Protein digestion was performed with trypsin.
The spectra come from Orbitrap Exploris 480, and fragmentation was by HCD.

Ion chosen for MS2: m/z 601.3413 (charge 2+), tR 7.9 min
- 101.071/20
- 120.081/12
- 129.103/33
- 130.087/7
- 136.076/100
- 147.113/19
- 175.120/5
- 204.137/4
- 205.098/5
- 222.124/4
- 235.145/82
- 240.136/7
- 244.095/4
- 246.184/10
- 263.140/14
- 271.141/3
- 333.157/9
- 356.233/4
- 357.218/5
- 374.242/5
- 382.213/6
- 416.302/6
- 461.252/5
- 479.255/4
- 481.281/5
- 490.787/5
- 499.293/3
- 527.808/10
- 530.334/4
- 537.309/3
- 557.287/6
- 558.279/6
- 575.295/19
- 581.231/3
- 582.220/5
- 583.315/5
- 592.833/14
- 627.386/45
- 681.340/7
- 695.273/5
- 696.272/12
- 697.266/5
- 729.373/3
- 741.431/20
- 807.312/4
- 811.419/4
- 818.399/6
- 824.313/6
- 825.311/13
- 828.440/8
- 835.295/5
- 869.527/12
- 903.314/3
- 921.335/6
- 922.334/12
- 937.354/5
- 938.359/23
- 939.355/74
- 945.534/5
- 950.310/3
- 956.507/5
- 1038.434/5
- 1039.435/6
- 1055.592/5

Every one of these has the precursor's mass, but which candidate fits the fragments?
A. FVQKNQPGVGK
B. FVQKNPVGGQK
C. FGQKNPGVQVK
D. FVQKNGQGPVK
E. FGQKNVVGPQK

C fits best. Looking at matched b and y ions, we get 3 for A, 2 for B, 16 for C, 4 for D and 10 for E.

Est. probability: 99%
Annotation:
m/z 147.113: y1
m/z 246.184: y2
m/z 374.242: y3
m/z 530.334: y5
m/z 627.386: y6
m/z 741.431: y7
m/z 869.527: y8
m/z 499.293: y9^2+
m/z 527.808: y10^2+
m/z 205.098: b2
m/z 333.157: b3
m/z 461.252: b4
m/z 575.295: b5
m/z 729.373: b7
m/z 828.440: b8
m/z 956.507: b9
m/z 129.103: y1-H2O
m/z 130.087: y1-NH3
m/z 356.233: y3-H2O
m/z 357.218: y3-NH3
m/z 490.787: y9-NH3^2+
m/z 557.287: b5-H2O
m/z 811.419: b8-NH3
m/z 592.833: precursor-NH3^2+
m/z 382.213: internal-PGVQ
m/z 481.281: internal-PGVQV
m/z 101.071: imm(Q)
m/z 120.081: imm(F)